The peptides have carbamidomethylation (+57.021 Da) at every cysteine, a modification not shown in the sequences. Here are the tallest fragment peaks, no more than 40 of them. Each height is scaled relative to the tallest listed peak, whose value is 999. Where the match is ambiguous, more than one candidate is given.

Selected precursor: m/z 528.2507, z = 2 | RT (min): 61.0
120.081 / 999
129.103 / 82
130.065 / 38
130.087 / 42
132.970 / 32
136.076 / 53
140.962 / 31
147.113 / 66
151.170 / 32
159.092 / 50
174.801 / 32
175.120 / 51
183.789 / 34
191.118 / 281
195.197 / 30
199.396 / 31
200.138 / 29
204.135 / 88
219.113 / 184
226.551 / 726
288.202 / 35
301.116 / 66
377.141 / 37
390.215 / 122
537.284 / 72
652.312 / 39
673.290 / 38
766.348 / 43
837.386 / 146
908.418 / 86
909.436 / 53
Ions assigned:
120.08	immonium F
191.12	a_2
219.11	b_2
837.39	y_7
390.22	y_3
204.14	y_2
908.42	y_8
129.10	y_1-18
537.28	y_4
147.11	y_1
301.12	AND internal
159.09	immonium W
766.35	y_6
130.09	y_1-17
652.31	y_5
Best hit: FAANDFWGK
Est. probability: 99%
Molecular formula: C51H66N12O13
Share of listed intensity explained: 65%
Bond coverage: 8 of 8
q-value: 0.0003

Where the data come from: Sample from Fomitopsis pinicola. The enzyme used for digestion was trypsin. Instrument of acquisition: Orbitrap Exploris 480.